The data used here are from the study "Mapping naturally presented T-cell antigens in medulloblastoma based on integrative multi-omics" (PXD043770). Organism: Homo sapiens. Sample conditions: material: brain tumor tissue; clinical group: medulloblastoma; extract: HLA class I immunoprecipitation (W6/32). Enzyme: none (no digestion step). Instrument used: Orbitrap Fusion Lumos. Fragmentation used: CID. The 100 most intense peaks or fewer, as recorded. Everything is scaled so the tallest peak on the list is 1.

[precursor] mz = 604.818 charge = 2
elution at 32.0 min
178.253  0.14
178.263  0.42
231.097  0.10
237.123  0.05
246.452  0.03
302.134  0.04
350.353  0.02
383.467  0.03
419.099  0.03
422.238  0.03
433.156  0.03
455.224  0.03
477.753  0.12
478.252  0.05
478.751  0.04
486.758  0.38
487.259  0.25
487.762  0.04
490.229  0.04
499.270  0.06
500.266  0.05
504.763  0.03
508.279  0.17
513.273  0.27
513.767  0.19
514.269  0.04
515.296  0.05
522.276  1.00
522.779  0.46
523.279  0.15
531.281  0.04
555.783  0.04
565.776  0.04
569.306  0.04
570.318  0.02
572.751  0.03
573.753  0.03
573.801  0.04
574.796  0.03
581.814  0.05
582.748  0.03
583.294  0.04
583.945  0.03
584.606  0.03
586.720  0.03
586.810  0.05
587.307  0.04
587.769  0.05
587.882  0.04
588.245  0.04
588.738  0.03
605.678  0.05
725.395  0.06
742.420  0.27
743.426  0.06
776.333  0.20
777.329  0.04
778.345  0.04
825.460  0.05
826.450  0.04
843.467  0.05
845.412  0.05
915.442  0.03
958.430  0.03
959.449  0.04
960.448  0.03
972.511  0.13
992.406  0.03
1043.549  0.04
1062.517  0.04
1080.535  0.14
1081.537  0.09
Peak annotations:
237.123	y2
1080.535	y9
515.296	b4
742.420	b6
843.467	b7
422.238	b7^2
972.511	b8
486.758	b8^2
1043.549	b9
522.276	b9^2
1062.517	y9-H2O
725.395	b6-NH3
825.460	b7-H2O
826.450	b7-NH3
477.753	b8-H2O^2
513.273	b9-H2O^2
513.767	b9-NH3^2
231.097	int(TE)
302.134	int(TEA)
478.252	b8-H2O^2 iso1
478.751	b8-H2O^2 iso2
487.259	b8^2 iso1
487.762	b8^2 iso2
514.269	b9-NH3^2 iso1
522.779	b9^2 iso1
523.279	b9^2 iso2
743.426	b6 iso1
1081.537	y9 iso1
Interpretation: KTREQVTEAF
ID confidence: near certain
Formula: C52H85N15O18; Calculated monoisotopic mass: 1207.6197 Da; Protein: Inositol-trisphosphate 3-kinase B (ITPKB, P27987); Residues the ladder does not order: T2-E4, Q5-V6